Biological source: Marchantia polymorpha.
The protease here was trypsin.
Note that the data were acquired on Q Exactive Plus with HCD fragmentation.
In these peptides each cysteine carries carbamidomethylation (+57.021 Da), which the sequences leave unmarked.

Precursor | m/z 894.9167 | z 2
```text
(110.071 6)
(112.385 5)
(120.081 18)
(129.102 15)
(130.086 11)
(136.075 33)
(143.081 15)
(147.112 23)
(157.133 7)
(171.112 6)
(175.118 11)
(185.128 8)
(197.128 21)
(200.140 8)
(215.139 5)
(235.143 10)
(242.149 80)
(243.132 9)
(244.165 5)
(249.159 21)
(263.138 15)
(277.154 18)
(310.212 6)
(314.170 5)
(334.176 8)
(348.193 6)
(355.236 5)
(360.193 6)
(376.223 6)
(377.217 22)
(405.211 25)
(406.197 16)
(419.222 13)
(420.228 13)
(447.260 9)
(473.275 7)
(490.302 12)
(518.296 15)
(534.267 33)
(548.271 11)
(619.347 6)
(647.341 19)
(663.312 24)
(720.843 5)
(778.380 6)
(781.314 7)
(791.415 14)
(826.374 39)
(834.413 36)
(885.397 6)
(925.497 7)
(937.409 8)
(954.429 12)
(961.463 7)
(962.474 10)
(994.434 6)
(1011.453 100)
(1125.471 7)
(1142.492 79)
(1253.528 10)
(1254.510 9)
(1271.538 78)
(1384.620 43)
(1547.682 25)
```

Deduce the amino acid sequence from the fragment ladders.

Since the precursor at m/z 894.9167 has charge 2+, its neutral mass is 1787.819 Da.

In the y series, reading runs from the C-terminus and begins at water plus a proton (19.018):
y1 147.112: +128.094 = K
y3 420.228: +273.116 = a gap (could be C(+57.02) + L/I, or S + W, in either order)
y4 534.267: +114.039 = N
y5 663.312: +129.045 = E
y6 826.374: +163.062 = Y
y7 954.429: +128.055 = Q
y8 1011.453: +57.024 = G
y9 1142.492: +131.039 = M
y10 1271.538: +129.046 = E
y11 1384.620: +113.082 = L/I
y12 1547.682: +163.062 = Y
Mass difference, last y ion to MH+: 241.14 = a gap (could be L/I + Q, in either order)

Reading the b ions from the N-terminus, with a proton (1.007) as the start:
b2 143.081: +142.074 = a gap consistent with A + A
b3 242.149: +99.068 = V
b4 405.211: +163.062 = Y
b5 518.296: +113.085 = L/I
b6 647.341: +129.045 = E
b7 778.380: +131.039 = M

The steps fix <gap 142.074>VYLEMGQYEN<gap 273.116>K, where a mass stands for residues that they leave open. L = Leu or Ile.

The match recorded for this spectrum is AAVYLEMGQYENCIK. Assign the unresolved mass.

- AA: calculated 142.074, observed 142.074
- C[Carbamidomethyl]I: calculated 273.115, observed 273.116
Peptide mass: 1787.822 Da (calculated).

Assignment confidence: secure
Identified fragments: 129.102 is y1-H2O, 130.086 is y1-NH3, 136.075 is imm(Y), 143.081 is b2, 147.112 is y1, 171.112 is int(AV), 215.139 is int(LE-CO), 235.143 is int(VY-CO), 242.149 is b3, 243.132 is int(LE), 249.159 is int(YL-CO), 263.138 is int(VY), 277.154 is int(YL), 334.176 is int(AVY), 376.223 is int(VYL), 377.217 is a4, 405.211 is b4, 406.197 is int(YLE), 420.228 is y3, 447.260 is int(AVYL), 490.302 is a5, 518.296 is b5, 534.267 is y4, 619.347 is a6, 647.341 is b6, 663.312 is y5, 778.380 is b7, 826.374 is y6, 937.409 is y7-NH3, 954.429 is y7, 994.434 is y8-NH3, 1011.453 is y8, 1125.471 is y9-NH3, 1142.492 is y9, 1253.528 is y10-H2O, 1254.510 is y10-NH3, 1271.538 is y10, 1384.620 is y11, 1547.682 is y12